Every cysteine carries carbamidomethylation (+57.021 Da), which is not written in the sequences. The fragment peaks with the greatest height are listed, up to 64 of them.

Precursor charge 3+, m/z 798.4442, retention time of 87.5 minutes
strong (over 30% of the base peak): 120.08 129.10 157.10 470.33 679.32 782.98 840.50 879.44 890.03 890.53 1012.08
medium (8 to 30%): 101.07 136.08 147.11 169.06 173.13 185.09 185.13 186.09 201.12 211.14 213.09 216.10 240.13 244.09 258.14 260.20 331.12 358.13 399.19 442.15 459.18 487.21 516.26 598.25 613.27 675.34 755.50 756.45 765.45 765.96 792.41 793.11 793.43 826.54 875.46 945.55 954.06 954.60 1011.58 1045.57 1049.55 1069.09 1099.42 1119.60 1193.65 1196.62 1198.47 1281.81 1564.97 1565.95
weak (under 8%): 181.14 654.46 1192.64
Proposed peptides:
1. GVTNDQVDPSVDVLKATALPLLK [high, 99%]
Modifications: none; Molecular formula: C106H181N27O35; Calculated mass: 2392.3213 Da; Protein: RNA 3'-terminal phosphate cyclase-like protein (RCL1, Q9Y2P8); Location: 119-141
Ions assigned: 782.98 (y15++); 840.50 (y16++); 129.10 (a2); 890.53 (y17++ isotope); 890.03 (y17++); 470.33 (y4); 157.10 (b2); 1012.08 (y19++ isotope); 331.12 (internal TND); 826.54 (y8); 216.10 (internal TN); 1011.58 (y19++); 258.14 (b3); 945.55 (y18-NH3++); 244.09 (internal DQ); 954.06 (y18++); 213.09 (internal DP); 487.21 (b5); 399.19 (internal VDPS); 755.50 (y7); 358.13 (internal NDQ); 459.18 (internal TNDQ); 598.25 (b6-NH3); 173.13 (internal VT-CO); 260.20 (y2); 211.14 (internal LP); 185.13 (internal AL); 1564.97 (y15); 1281.81 (y12); 240.13 (b3-H2O); 101.07 (imm Q); 147.11 (y1); 201.12 (internal VT); 185.09 (internal PS); 654.46 (y6)

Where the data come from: Sample organism: Homo sapiens. The sample: extract: whole proteome; method: triplex SILAC (light/medium/heavy), basic reversed-phase fractionation, Q Exactive; silac mix: light lenalidomide 1 uM, medium lenalidomide 10 uM, heavy DMSO; fraction: 20. Proteins were cut into peptides with trypsin. MS2 fragmentation method: HCD.